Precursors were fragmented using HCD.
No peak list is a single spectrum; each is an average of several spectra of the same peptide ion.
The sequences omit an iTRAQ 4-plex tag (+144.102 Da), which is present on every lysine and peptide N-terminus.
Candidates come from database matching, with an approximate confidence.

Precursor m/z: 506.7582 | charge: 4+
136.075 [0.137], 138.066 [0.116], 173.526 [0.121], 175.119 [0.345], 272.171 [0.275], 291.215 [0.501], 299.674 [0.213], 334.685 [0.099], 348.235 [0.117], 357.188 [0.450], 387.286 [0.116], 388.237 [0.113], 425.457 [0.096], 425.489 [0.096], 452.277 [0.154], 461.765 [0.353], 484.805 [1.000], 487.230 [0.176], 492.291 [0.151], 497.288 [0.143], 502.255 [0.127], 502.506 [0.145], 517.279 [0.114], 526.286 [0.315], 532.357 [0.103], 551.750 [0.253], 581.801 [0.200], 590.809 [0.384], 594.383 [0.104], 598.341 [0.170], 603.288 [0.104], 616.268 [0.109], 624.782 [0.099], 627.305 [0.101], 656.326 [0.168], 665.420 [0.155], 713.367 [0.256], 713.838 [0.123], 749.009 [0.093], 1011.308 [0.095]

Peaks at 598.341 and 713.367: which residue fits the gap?
Gap of 115.026 observed, consistent with residue mass 115.027 for aspartate (D).

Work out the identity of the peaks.
ion	m/z
y1 +R	175.119
y3 +FK	594.383
y4 +A	665.420
y6++ +EQ	461.765
y7++ +E	526.286
y8++ +E	590.809
y9++ +M	656.326
y10++ +D	713.838
b4	598.341
b4++	299.674
b5 +D	713.367
b5++	357.188
b7++ +ME	487.230
b8++ +E	551.750
b9++ +E	616.268
y7-H2O++	517.279
y8-H2O++	581.801
b3-NH3	452.277
p-H2O++++	502.255
p-NH3++++	502.506

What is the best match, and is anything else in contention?
RPAEDMEEEQAFKR - 0.99

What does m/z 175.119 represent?
m/z 175.119 is assigned as y1, that is, the last residue (R), charge 1+.